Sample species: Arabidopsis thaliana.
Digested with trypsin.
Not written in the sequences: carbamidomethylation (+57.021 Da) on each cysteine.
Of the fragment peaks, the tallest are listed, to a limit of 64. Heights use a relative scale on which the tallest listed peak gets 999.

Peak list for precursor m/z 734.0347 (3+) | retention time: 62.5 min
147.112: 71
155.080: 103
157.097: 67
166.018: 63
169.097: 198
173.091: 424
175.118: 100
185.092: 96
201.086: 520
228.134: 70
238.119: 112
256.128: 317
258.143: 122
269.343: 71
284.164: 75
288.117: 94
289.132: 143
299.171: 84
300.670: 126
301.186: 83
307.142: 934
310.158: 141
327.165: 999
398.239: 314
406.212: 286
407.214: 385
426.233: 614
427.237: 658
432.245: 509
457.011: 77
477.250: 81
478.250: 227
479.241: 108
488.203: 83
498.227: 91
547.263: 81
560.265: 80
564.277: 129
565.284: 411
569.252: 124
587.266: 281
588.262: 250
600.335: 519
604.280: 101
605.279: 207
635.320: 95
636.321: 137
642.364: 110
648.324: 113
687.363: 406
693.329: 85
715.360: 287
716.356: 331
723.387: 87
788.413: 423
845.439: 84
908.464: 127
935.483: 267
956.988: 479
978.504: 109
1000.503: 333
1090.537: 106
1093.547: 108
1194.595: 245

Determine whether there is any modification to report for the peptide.
No, nothing to report.

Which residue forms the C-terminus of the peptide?
Lysine, written K.

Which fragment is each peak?
147.112: y1+ | 432.245: y4+ | 600.335: y6+ | 300.670: y6++ | 687.363: y7+ | 788.413: y8+ | 935.483: y9+ | 1093.547: y11+ | 908.464: y18++ | 956.988: y19++ | 1000.503: y20++ | 201.086: b2+ | 288.117: b3+ | 173.091: a2+ | 238.119: int PSA-H2O | 256.128: int PSA | 258.143: int SAV

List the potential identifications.
AESPSAVNHLTSAFTSPAPSTK
Confidence: secure
Next best: n/a